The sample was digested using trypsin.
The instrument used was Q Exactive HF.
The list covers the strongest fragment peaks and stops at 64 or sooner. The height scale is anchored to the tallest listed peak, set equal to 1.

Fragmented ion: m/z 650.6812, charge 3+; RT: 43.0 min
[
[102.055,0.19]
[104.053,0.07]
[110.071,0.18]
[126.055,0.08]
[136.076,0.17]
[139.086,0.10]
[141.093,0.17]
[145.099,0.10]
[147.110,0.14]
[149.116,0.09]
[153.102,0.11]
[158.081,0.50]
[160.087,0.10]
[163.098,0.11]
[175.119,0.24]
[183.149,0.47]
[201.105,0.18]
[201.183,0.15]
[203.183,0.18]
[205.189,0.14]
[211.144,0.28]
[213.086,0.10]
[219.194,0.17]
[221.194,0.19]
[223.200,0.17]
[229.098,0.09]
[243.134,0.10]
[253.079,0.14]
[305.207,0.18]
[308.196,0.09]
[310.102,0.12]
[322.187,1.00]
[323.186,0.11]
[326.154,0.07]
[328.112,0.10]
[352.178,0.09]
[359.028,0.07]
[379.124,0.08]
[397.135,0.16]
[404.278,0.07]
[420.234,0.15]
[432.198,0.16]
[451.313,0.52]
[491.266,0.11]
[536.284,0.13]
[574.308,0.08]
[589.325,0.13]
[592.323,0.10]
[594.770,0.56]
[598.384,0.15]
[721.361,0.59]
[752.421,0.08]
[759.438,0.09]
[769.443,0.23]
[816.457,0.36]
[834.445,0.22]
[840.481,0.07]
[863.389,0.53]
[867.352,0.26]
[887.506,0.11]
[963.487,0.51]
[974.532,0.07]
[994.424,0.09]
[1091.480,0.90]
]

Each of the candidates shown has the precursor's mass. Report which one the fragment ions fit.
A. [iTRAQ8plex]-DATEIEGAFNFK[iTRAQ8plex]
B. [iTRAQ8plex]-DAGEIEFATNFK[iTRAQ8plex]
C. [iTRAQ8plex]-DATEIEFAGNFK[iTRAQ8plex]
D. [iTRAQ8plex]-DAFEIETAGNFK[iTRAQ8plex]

The answer is C, [iTRAQ8plex]-DATEIEFAGNFK[iTRAQ8plex].

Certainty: 99%
Assignments: y1 = 451.313; y2 = 598.384; y4 = 769.443; y5 = 840.481; b1 = 420.234; b2 = 491.266; b3 = 592.323; b4 = 721.361; b5 = 834.445; b6 = 963.487; y4-17 = 752.421; b3-18 = 574.308; E immonium = 102.055